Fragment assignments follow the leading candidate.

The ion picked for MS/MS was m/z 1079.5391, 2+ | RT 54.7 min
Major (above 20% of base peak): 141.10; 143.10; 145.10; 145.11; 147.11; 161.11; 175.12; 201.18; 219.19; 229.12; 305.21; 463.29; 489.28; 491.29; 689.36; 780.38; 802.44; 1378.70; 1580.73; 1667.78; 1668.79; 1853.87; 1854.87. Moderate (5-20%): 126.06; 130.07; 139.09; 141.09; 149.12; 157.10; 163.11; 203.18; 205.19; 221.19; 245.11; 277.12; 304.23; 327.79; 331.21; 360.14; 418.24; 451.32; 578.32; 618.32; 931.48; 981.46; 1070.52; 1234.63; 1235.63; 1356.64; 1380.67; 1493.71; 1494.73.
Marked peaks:
m/z 175.12: y1
m/z 331.21: y3
m/z 418.24: y4
m/z 489.28: y5
m/z 618.32: y6
m/z 689.36: y7
m/z 802.44: y8
m/z 931.48: y9
m/z 1234.63: y12
m/z 1378.70: y14
m/z 1493.71: y15
m/z 1580.73: y16
m/z 1667.78: y17
m/z 491.29: b1
m/z 578.32: b2
m/z 780.38: b4
m/z 981.46: b7
m/z 1356.64: b10
m/z 463.29: a1
m/z 1070.52: precursor-18(2+)
m/z 157.10: internal GV
m/z 277.12: internal FE
m/z 305.21: cleaved tag
m/z 1235.63: y12 M+1
m/z 1668.79: y17 M+1
Peptide call: [iTRAQ8plex]-WSSDGSGVFEIAEASGVR
Confidence in the match: 0.99
Mods: an iTRAQ 8-plex tag on the N-terminus
Chemical formula: C87[13C]7H144N25[15N]O32
Theoretical neutral mass: 2157.0645 Da
Mass error: -0.4 ppm
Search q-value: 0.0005
Species: Ctenopharyngodon idella

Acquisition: Digestion was done with trypsin. What were the spectra measured on? Q Exactive.